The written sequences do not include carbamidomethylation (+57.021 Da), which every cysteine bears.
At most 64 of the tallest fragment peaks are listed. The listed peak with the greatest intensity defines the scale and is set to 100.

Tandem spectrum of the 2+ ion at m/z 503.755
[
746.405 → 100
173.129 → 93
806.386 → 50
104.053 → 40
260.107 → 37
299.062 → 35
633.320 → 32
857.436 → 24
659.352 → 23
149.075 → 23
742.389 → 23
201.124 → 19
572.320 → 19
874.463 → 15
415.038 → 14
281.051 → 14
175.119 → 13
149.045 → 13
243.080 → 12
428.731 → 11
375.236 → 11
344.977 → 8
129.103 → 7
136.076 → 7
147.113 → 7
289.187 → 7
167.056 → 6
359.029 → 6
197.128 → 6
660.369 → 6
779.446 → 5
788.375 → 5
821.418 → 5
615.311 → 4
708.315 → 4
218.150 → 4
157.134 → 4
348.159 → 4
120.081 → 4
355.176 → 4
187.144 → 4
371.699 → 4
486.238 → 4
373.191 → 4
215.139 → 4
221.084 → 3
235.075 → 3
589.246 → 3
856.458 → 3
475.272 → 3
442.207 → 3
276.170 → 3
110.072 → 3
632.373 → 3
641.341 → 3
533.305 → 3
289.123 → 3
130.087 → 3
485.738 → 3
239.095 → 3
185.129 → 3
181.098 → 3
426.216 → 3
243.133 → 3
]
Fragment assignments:
147.113  y1+
218.150  y2+
289.187  y3+
475.272  y4+
572.320  y5+
659.352  y6+
806.386  y7+
201.124  b2+
348.159  b3+
129.103  y1-H2O+
130.087  y1-NH3+
641.341  y6-H2O+
742.389  y7-CH4SO+
788.375  y7-H2O+
173.129  a2+
355.176  internal PWA
426.216  internal PWAA
442.207  internal SPWA
104.053  imm. M
Ranked matches:
- SIM[+15.9949]SPWAAK: 0.99
Modifications: oxidation on M3; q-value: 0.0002; From protein: Serine/threonine kinase YeaG (VC_1872, Q9KQX5); Position in protein: 174-182; Observed mass: 1005.495 Da; Residues the ladder does not order: S1-I2

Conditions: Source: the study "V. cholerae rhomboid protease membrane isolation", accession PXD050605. Taxonomy: Vibrio cholerae O1 biovar El Tor str. N16961. Cells lysed by French Press, membranes pelleted by ultracentrifugation, SDS-PAGE gel cut into 10 bands, in-gel trypsin digestion, nanoLC-MS/MS on Orbitrap Fusion Lumos, data-dependent acquisition. Sample conditions: strain: N16961; material: membrane fraction; fraction: gel band 10. The sample was digested using trypsin. Spectra were acquired on Orbitrap Fusion Lumos.